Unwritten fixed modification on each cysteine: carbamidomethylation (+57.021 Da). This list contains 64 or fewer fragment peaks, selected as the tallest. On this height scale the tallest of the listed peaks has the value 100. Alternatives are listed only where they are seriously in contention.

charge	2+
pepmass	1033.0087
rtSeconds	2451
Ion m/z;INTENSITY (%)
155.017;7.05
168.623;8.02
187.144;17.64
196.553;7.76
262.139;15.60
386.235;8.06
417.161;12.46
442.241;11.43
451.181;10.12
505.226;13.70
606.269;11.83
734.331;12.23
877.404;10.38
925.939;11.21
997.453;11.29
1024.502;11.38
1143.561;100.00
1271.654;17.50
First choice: TLTGEEYKPVAAAGATGGEDK (0.90)
Molecular formula: C88H141N23O34 | Theoretical neutral mass: 2064.0011 Da | Precursor error: +0.8 ppm | Intensity explained: 71% | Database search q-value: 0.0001 | Protein: Bifunctional glutamate/proline--tRNA ligase (EPRS1, A0A671YUF6) | Position in protein: 1108-1128 | Neutral mass: 2064.003 Da | Residues whose order the peaks leave open: T1-L2, T3-Y7, P9-A13, G14-A15, G17-E19, D20-K21
Peaks accounted for: y2 (262.139), y5 (505.226), y6 (606.269), y8 (734.331), y13 (1143.561), y14 (1271.654), y19 2+ (925.939), a2 (187.144), int(TGEE) (417.161)

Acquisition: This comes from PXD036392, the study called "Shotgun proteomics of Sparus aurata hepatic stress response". Organism of origin: Sparus aurata. Proteolysis: trypsin. Acquisition was done on Q Exactive.